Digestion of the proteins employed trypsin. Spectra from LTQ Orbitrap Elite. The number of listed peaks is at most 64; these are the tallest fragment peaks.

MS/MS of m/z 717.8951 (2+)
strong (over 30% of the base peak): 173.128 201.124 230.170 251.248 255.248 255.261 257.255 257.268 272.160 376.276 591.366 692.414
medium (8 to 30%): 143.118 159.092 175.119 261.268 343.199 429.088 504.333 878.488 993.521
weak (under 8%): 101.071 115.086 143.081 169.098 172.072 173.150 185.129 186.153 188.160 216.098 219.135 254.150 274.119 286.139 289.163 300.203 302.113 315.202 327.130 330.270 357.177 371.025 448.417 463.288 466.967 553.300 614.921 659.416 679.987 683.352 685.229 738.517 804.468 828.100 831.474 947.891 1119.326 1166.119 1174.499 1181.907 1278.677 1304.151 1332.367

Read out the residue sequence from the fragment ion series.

Taking the precursor at m/z 717.8951 with its charge of 2+, we get a neutral mass of 1433.776 Da.

y series | from C-terminus | start H2O + H+ (19.018):
y1 376.276: +357.258 = K(+229.16)
y2 504.333: +128.057 = Q
y3 591.366: +87.033 = S
y4 692.414: +101.048 = T
y5 878.488: +186.074 = W
y6 993.521: +115.033 = D
From the end of the y ladder to the whole peptide (MH+): 441.26 = an unassigned stretch

We read the b series from the N-terminus, starting from a proton (1.007):
b2 201.124: +200.117 = possibly L/I + S, or T + V (order not shown)
b3 272.160: +71.036 = A
b4 343.199: +71.039 = A

Given the precursor mass, the b ion at 343.199 and the y ion at 993.521 break bonds that are 99.07 apart: V

These steps get as far as {200.117}AAVDWTSQK(+229.16), leaving the gaps open.

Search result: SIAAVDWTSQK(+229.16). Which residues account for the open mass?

200.117: SI, 200.116 by calculation
Whole peptide: calculated 1433.772 Da, measured 1433.776.

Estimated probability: 0.99
Ions assigned: {"whole tag": 230.170, "b3": 272.160, "b2": 201.124, "a2": 173.128, "y1": 376.276, "y3": 591.366, "y4": 692.414, "y6": 993.521, "y2": 504.333, "y5": 878.488, "W immonium": 159.092, "b4": 343.199, "int AVD": 286.139, "a4": 315.202, "Q immonium": 101.071, "int AAVD": 357.177, "b3-H2O": 254.150}